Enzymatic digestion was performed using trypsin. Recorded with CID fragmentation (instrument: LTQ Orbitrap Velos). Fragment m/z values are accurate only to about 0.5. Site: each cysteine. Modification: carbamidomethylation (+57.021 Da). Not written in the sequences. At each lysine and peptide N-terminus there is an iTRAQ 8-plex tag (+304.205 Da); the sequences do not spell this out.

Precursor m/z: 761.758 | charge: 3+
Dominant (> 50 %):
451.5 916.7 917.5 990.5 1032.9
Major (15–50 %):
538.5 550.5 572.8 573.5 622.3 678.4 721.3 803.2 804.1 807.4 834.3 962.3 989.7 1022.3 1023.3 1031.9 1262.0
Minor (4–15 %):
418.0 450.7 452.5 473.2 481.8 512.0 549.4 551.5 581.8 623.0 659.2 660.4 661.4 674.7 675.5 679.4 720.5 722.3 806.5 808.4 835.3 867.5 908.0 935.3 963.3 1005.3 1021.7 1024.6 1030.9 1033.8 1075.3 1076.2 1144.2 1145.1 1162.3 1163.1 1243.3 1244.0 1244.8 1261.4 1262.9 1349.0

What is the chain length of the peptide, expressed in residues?
Length: 15 residues.

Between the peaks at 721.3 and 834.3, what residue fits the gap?
Between the peaks lies a gap of 113.0, matching leucine or isoleucine (L/I), for which the residue mass is 113.1.

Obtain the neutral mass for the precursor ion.
2282.252 Da, where the mass equals 3 times (m/z − 1.00728).

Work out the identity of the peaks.
y1 at 451.5, y2 at 550.5, y3 at 678.4, y4 at 807.4, y5 at 935.3, y6 at 1022.3, b4 at 721.3, b5 at 834.3, b6 at 962.3, b7^2 at 538.5, b8^2 at 581.8, b10^2 at 674.7, b12^2 at 803.2, b13^2 at 867.5, b14^2 at 916.7, y3-H2O at 660.4, b8-H2O^2 at 572.8, b14-H2O^2 at 908.0, a3 or b9-H2O^2 at 622.3, y9^2 or y3-NH3 at 661.4, y1 isotope at 452.5, y2 isotope at 551.5, y3 isotope at 679.4, b4 isotope at 722.3, y4 isotope at 808.4, b5 isotope at 835.3, b6 isotope at 963.3, y6 isotope at 1023.3

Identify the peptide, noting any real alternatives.
1) DETALQLSVSQEQVK (0.99)

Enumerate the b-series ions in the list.
b4, b5, b6, b7, b8, b10, b12, b13 and b14.